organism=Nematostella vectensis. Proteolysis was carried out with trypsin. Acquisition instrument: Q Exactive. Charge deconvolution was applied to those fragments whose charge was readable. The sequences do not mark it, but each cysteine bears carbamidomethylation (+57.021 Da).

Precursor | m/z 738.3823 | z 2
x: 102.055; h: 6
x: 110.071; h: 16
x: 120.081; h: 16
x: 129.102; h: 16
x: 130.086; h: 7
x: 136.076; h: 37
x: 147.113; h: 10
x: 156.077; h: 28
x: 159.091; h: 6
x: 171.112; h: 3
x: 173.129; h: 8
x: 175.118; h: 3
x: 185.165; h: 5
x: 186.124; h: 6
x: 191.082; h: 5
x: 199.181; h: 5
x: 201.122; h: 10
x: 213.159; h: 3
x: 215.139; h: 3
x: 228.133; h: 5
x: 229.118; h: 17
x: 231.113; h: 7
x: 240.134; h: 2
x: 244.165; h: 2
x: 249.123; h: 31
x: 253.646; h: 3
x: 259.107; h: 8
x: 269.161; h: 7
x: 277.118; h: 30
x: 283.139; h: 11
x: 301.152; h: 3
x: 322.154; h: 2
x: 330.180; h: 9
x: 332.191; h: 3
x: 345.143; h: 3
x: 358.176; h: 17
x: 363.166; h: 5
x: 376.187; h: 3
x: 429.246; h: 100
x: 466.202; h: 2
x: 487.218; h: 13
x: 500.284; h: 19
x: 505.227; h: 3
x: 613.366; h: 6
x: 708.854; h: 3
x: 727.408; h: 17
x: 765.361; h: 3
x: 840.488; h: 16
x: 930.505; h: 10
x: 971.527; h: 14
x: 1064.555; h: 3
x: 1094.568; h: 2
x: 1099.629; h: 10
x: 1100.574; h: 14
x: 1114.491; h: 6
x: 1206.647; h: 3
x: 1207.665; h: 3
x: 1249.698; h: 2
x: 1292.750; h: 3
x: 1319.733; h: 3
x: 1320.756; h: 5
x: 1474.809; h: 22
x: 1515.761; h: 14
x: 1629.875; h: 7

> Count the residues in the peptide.
Peptide length = 13 residues.

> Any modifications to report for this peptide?
Negative.

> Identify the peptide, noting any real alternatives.
* EFVEMLNLAPGQK - very high

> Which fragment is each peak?
429.246 y4, 249.123 a2, 277.118 b2, 500.284 y5, 229.118 internal-VE, 358.176 b3-H2O, 727.408 y7, 129.102 y1-H2O, 120.081 F immonium, 840.488 y8, 971.527 y9, 1100.574 y10, 487.218 b4-H2O, 283.139 internal-PGQ, 201.122 internal-VE-CO, 147.113 y1, 259.107 b2-H2O, 130.086 y1-NH3, 613.366 y6, 102.055 a1, 228.133 internal-LN, 332.191 y3, 376.187 b3, 505.227 b4

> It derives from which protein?
phosphoethanolamine N-methyltransferase (NEMVEDRAFT_v1g164983, A7S0M9), residues 45 to 57.

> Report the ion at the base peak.
What appears at m/z 429.246 is y4, namely the last 4 residues (PGQK), charge 1+.

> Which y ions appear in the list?
y1, y3, y4, y5, y6, y7, y8, y9 and y10.

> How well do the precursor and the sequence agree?
The theoretical m/z is 738.3818, which gives an error of +0.7 ppm.